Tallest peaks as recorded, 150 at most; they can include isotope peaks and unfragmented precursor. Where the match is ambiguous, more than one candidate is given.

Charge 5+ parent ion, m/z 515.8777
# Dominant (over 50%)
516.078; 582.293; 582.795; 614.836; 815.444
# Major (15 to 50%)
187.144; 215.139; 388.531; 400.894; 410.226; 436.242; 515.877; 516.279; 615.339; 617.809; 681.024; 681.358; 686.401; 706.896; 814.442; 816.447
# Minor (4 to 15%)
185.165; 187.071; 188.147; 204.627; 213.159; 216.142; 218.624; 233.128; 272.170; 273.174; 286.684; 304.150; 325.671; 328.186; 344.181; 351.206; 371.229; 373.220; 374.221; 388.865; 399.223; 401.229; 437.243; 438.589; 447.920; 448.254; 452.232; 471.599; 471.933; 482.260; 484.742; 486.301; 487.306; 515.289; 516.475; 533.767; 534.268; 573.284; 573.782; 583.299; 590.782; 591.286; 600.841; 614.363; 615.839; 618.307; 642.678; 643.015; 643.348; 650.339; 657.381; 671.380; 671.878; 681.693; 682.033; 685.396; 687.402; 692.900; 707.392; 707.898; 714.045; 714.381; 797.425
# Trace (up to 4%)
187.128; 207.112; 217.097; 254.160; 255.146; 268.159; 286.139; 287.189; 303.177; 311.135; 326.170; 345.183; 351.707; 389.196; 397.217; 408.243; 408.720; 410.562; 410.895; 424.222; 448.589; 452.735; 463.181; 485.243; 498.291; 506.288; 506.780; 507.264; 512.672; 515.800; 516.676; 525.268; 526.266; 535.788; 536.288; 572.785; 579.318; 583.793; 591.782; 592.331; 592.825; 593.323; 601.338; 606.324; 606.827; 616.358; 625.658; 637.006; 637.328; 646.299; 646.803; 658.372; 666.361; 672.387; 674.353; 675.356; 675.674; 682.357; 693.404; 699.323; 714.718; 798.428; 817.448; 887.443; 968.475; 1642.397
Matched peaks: 303.18: y2, 286.68: y4++, 351.21: y5++, 408.72: y6++, 452.23: y7++, 533.77: y8++, 582.29: y9++, 388.53: y9+++, 617.81: y10++, 674.35: y11++, 642.68: y16+++, 681.02: y17+++, 714.05: y18+++, 436.24: b4, 218.62: b4++, 268.16: b5++, 650.34: b6, 325.67: b6++, 614.84: b11++, 410.23: b11+++, 671.38: b12++, 447.92: b12+++, 706.90: b13++, 471.60: b13+++, 625.66: b17+++, 573.28: y9-H2O++, 606.32: b11-NH3++, 408.24: a4, 515.88: parent^5, 187.07: DA internal, 286.14: VDA internal, 399.22: VDAL internal, 463.18: PYSD internal, 287.19: y4++ 13C, 326.17: b6++ 13C, 351.71: y5++ 13C, 388.87: y9+++ 13C, 389.20: y9+++ 13C2, 410.56: b11+++ 13C, 410.90: b11+++ 13C2, 437.24: b4 13C, 448.25: b12+++ 13C, 448.59: b12+++ 13C2, 452.74: y7++ 13C, 471.93: b13+++ 13C, 516.08: parent^5 13C, 516.28: parent^5 13C2, 516.48: parent^5 13C3, 534.27: y8++ 13C, 573.78: y9-H2O++ 13C, 582.80: y9++ 13C, 583.30: y9++ 13C2, 606.83: b11-NH3++ 13C, 615.34: b11++ 13C, 615.84: b11++ 13C2, 618.31: y10++ 13C, 643.02: y16+++ 13C, 643.35: y16+++ 13C2, 671.88: b12++ 13C, 681.36: y17+++ 13C, 681.69: y17+++ 13C2, 682.03: y17+++ 13C3, 707.39: b13++ 13C, 707.90: b13++ 13C2, 714.38: y18+++ 13C, 714.72: y18+++ 13C2
Hits:
  ARAHVDALRTHLAPYSDELRQR (confidence 99%)
Elemental formula: C110H179N39O33; Monoisotopic mass: 2574.3527 Da; Mass error: -0.2 ppm; Explained intensity: 63%; Protein match: Apolipoprotein A-I (APOA1, P02647); Measured neutral mass: 2574.352 Da

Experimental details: The sample is from Homo sapiens. Recorded for this sample: material: cerebrospinal fluid microvesicles. The sample was digested using trypsin. Peptide fragmentation: HCD.